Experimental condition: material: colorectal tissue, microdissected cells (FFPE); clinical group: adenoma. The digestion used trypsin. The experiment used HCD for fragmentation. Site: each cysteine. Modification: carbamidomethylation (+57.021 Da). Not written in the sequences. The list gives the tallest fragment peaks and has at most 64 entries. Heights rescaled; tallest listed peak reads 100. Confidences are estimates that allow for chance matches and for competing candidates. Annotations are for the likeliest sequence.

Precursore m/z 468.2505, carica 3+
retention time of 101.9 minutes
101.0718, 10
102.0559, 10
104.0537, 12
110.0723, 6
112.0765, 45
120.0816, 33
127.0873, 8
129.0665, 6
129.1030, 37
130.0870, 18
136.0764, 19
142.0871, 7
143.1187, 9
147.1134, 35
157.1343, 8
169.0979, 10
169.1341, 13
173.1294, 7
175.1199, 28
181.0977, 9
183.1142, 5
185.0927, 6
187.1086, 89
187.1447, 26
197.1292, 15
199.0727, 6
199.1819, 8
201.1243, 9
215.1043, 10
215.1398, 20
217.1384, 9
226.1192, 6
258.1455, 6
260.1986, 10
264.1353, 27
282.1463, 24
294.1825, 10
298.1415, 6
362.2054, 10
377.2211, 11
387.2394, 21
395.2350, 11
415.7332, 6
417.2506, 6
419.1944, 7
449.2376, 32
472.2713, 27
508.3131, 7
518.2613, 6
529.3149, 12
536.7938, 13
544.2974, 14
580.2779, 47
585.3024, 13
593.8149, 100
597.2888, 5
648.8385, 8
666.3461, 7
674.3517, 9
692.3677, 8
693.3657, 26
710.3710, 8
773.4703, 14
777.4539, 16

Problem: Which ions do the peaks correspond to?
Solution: 147.1134 [y1+]; 362.2054 [y3+]; 449.2376 [y4+]; 580.2779 [y5+]; 693.3657 [y6+]; 544.2974 [y10++]; 597.2888 [b6+]; 710.3710 [b7+]; 129.1030 [y1-H2O+]; 130.0870 [y1-NH3+]; 258.1455 [y2-NH3+]; 199.0727 [b2-H2O+]; 298.1415 [b3-H2O+]; 692.3677 [b7-H2O+]; 102.0559 [a1+]; 264.1353 [int. PPS-H2O]; 282.1463 [int. PPS]; 294.1825 [int. VPP]; 419.1944 [int. IMSS]; 508.3131 [int. PPSII]; 101.0718 [Q immonium]; 104.0537 [M immonium]

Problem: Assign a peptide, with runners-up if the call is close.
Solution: ESVPPSIIMSSQK (confidence 0.99)

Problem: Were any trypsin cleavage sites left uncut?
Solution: None.

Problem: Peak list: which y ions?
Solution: y1, y3, y4, y5, y6 and y10.

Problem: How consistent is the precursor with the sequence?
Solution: Computed m/z 468.2464, giving +8.8 ppm error.